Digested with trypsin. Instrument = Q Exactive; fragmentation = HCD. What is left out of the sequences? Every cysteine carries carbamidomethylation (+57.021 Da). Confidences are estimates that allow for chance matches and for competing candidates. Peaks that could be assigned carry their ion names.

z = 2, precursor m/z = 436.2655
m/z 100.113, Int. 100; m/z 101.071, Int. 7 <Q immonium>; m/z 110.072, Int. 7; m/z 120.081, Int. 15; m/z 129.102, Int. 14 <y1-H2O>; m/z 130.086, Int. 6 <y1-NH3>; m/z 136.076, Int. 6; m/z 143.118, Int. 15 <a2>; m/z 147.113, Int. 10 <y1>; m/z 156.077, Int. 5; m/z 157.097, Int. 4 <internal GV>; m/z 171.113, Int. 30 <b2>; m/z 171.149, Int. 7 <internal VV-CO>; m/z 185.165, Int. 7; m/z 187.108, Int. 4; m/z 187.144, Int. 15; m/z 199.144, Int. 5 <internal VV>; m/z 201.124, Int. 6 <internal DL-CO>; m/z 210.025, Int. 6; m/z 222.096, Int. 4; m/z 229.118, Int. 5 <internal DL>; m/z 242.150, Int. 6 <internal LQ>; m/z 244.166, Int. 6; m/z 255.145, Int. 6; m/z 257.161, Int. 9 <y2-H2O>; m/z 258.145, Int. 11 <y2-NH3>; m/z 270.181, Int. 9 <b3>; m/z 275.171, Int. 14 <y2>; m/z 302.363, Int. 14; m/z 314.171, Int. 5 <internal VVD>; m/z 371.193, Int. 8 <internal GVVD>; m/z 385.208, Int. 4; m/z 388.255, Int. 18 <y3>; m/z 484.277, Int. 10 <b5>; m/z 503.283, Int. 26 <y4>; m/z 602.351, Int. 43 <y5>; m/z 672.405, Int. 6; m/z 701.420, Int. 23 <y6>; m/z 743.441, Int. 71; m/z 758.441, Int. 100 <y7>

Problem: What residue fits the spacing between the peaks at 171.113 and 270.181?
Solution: Difference 99.068, in line with valine (V) (residue mass 99.068).

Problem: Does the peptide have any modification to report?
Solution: No, there is none to report.

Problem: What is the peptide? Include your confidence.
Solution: IGVVDLQK, high, 99%

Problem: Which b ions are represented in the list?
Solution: b2, b3 and b5.